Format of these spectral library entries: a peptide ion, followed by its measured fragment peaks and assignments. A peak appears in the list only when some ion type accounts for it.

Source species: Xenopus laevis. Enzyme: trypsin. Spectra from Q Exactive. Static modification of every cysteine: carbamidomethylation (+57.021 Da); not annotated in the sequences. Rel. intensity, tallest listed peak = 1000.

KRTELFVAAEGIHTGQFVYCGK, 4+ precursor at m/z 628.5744
- 173.0917 (65) "internal-AE-CO"
- 186.1240 (157) "y2-H2O"
- 187.0715 (109) "internal-EG"
- 187.1076 (90) "y2-NH3"
- 201.0860 (145) "internal-AE"
- 204.1336 (691) "y2"
- 219.1489 (336) "internal-FV-CO"
- 231.0975 (71) "internal-TE"
- 239.1133 (106) "internal-HT"
- 247.1430 (76) "internal-FV"
- 258.1088 (148) "internal-AEG"
- 268.1757 (111) "b2-NH3"
- 308.1683 (75) "internal-GIH"
- 324.1004 (81) "internal-YC"
- 329.1440 (96) "internal-AAEG"
- 364.1640 (1000) "y3"
- 498.2677 (75) "b4-NH3"
- 515.2909 (407) "b4"
- 527.2256 (781) "y4"
- 589.7690 (112) "y10-H2O++"
- 598.7794 (80) "y10++"
- 626.2953 (157) "y5"
- 662.3602 (209) "b18+++"
- 747.4475 (317) "a6"
- 758.4206 (120) "b6-NH3"
- 773.3688 (93) "y6"
- 775.4449 (883) "b6"
- 874.5100 (89) "b7"
- 917.5557 (75) "a8"
- 945.5496 (81) "b8"
- 958.4418 (410) "y8"
- 1059.4885 (364) "y9"
- 1196.5503 (310) "y10"
P(correct): 0.98